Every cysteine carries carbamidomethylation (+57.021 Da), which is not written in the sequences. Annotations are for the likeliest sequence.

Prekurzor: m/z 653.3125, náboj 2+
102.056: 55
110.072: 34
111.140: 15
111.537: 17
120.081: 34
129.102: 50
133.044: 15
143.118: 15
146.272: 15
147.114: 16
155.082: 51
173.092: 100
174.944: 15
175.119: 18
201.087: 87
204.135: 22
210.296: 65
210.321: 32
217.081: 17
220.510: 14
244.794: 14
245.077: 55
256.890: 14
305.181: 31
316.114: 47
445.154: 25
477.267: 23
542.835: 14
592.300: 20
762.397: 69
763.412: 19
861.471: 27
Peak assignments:
147.114: y1 +K
204.135: y2 +G
305.181: y3 +T
477.267: y5 +TA
592.300: y6 +D
762.397: y8 +GL
861.471: y9 +V
201.087: b2 +AE
316.114: b3 +D
445.154: b4 +E
129.102: y1-H2O
173.092: a2
217.081: internal-DT
245.077: internal-ED
102.056: imm E
Ranking:
1. AEDEVGLDTATGK [almost certain]
Formula: C53H88N14O24 | Calculated mass: 1304.6096 Da | Share of listed intensity explained: 62% | Cleavages seen: 9 of 12 | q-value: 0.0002 | Protein match: GDP-mannose 4,6-dehydratase (gmd, Q0K7P5) | Residues: 276-288 | Stretches of unproven order: A1-E2, G6-L7, T9-A10

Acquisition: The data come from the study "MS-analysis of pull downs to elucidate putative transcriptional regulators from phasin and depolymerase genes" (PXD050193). Taxon: Cupriavidus necator H16. Sample details: strain: Re2058/pCB113 (derived from H16); material: promoter pull-down eluate from crude protein extract; medium: mineral salts medium with canola oil and urea; treatment: promoter DNA pull-down. Proteins were subjected to digestion with trypsin. The peptides were measured on Q Exactive HF. Charge deconvolution was applied to those fragments whose charge was readable.